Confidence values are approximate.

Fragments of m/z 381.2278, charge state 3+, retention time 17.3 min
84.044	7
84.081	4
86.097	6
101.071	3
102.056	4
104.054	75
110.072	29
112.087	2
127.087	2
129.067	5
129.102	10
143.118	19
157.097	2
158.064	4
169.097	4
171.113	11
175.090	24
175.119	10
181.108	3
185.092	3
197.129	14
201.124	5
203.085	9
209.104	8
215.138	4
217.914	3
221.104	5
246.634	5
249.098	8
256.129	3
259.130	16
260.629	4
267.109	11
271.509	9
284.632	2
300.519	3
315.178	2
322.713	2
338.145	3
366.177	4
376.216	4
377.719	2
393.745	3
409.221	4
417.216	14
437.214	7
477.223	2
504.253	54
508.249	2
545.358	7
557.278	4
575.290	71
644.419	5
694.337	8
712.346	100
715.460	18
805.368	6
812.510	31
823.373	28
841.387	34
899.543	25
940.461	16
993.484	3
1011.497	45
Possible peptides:
1. EISPAVKKNR (fairly confident, 90%)
PTMs: none | Calculated mass: 1140.6615 Da | Precursor mass error: +0.1 ppm | Explained intensity: 15% | Bonds covered: 5 of 9 | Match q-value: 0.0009 | From protein: DNA polymerase epsilon catalytic subunit A (POLE, Q07864) | Protein positions: 169-178 | Taxon: Homo sapiens | Measured neutral mass: 1140.662 Da | Stretches of unproven order: E1-I2, V6-N9
Peak annotations: imm(E-H2O) 84.04, imm(K-NH3) 84.08, imm(L/I) 86.10, a1 102.06, imm(R-NH3) 112.09, y1 175.12, a2 215.14, y7+++ 271.51, y8+++ 300.52, y5++ 322.71, y5 644.42, y6 715.46, y7 812.51, y8 899.54

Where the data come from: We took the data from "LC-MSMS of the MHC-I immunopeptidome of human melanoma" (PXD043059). Taxon: Homo sapiens. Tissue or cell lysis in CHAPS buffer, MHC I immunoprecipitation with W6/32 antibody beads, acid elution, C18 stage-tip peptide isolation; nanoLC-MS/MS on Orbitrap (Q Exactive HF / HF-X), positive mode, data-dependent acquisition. Sample conditions: extract: MHC class I immunoprecipitated peptides. Undigested sample; no protease applied.